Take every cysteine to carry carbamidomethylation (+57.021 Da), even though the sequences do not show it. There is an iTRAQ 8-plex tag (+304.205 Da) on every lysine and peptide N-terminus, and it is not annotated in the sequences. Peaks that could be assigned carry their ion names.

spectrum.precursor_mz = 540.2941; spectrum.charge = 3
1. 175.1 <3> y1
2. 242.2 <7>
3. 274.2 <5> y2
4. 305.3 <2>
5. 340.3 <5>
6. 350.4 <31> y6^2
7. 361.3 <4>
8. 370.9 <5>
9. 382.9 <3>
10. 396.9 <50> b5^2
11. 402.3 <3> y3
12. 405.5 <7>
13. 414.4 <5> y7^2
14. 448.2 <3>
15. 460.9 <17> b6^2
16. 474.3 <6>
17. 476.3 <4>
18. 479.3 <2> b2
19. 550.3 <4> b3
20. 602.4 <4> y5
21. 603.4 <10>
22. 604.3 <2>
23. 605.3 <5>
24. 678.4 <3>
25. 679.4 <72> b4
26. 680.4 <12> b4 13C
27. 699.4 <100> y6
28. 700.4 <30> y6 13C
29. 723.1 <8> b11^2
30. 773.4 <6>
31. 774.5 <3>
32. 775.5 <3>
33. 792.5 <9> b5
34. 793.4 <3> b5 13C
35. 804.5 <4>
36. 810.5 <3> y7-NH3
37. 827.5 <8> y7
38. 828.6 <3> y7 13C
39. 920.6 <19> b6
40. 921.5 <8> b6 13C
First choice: SSAEIQPAEQVR
How sure: 0.99
Mods: only the fixed ones
Chemical formula: C61[13C]7H115N20[15N]O24
Precursor error: -1.5 ppm
Share of listed intensity explained: 83%
Bond coverage: 9 of 11
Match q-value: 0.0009
From protein: Erythrocyte membrane protein band 4.1-like 2 (Epb41l2, A0A0G2K162)
Residues: 153-164
Precursor neutral mass: 1617.860 Da
Residues whose order the peaks leave open: S1-S2, A8-E9

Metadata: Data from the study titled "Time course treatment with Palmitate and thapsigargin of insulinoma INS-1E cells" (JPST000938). In terms of species, the sample is from Rattus rattus. The proteins had been digested by trypsin. Fragment spectra were generated by CID and measured on LTQ Orbitrap Velos. Low-resolution MS/MS; allow 0.5 m/z on fragment masses.